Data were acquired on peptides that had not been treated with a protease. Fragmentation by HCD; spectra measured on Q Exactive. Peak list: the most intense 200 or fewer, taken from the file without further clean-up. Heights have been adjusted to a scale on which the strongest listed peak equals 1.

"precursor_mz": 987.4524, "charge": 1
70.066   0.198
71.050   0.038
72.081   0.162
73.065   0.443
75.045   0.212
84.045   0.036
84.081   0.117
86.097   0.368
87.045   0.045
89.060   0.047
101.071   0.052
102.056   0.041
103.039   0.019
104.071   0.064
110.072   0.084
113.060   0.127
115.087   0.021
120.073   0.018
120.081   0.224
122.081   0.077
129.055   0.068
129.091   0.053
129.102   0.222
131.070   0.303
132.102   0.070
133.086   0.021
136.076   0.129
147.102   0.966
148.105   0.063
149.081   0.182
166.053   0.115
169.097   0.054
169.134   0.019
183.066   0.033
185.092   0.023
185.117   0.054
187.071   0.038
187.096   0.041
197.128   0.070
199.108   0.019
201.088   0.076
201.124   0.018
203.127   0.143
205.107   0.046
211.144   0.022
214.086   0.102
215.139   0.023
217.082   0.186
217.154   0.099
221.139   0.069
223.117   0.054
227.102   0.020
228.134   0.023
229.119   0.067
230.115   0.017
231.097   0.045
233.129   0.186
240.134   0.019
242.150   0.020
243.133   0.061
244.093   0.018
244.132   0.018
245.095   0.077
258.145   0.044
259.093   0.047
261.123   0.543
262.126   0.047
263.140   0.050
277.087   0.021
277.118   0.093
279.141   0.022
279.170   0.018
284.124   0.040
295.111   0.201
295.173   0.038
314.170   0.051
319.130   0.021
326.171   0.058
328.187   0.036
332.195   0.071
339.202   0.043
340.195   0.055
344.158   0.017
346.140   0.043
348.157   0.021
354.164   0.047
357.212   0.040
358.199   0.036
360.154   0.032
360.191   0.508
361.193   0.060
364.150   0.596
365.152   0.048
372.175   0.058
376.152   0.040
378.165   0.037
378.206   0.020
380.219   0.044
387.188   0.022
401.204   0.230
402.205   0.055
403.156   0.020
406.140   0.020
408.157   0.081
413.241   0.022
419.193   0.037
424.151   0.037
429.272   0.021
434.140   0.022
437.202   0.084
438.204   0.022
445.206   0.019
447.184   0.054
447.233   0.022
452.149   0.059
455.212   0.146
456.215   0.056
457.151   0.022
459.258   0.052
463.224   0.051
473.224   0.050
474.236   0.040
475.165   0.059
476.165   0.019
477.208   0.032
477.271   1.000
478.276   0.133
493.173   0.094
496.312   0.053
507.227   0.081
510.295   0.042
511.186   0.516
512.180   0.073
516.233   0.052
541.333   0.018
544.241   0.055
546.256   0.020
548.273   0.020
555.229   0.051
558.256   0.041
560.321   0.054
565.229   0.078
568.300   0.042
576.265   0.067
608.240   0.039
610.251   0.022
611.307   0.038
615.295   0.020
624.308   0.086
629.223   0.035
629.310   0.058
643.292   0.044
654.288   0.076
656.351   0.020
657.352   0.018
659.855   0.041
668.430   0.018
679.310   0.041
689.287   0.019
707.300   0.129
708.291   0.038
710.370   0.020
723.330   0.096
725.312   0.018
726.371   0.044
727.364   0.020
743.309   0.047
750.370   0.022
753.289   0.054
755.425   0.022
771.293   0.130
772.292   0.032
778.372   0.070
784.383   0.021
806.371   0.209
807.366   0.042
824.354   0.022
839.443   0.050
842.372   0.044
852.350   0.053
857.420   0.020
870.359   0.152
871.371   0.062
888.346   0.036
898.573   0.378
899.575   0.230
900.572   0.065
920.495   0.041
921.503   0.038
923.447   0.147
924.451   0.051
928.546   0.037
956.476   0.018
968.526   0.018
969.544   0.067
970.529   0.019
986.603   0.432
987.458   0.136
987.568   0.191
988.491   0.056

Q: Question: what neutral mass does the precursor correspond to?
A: (m/z − 1.00728) × 1 = 986.445 Da.

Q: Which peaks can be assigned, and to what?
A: 217.154 y2+ +VV, 380.219 y3+ +Y, 477.271 y4+ +P, 624.308 y5+ +M(+15.99), 217.082 b2+ +SE, 364.150 b3+ +F, 511.186 b4+ +M(+15.99), 608.240 b5+ +P, 771.293 b6+ +Y, 459.258 y4-H2O+, 447.184 b4-CH4SO+, 493.173 b4-H2O+, 544.241 b5-CH4SO+, 707.300 b6-CH4SO+, 753.289 b6-H2O+, 806.371 b7-CH4SO+, 852.350 b7-H2O+, 743.309 a6+, 923.447 parent-CH4SO+, 360.191 internal PYV, 408.157 internal M(+15.99)PY, 424.151 internal EFM(+15.99), 507.227 internal M(+15.99)PYV, 555.229 internal FM(+15.99)PY, 70.066 P immonium, 72.081 V immonium, 84.045 E-H2O immonium, 102.056 E immonium, 120.081 F immonium, 136.076 Y immonium, 361.193 internal PYV isotope, 365.152 b3+ isotope, 478.276 y4+ isotope, 772.292 b6+ isotope, 924.451 parent-CH4SO+ isotope

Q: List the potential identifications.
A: {"SEFM(+15.99)PYVV": "99%"}

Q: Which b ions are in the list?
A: b2, b3, b4, b5 and b6.

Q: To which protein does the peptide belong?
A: Protein PALS2 (PALS2, Q9NZW5), residues 447 to 454.

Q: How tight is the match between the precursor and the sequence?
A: The calculated m/z equals 987.4492; accordingly, the error equals +3.2 ppm.

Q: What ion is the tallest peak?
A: The signal at m/z 477.271 corresponds to y4+, namely the last 4 residues (PYVV), charge 1+.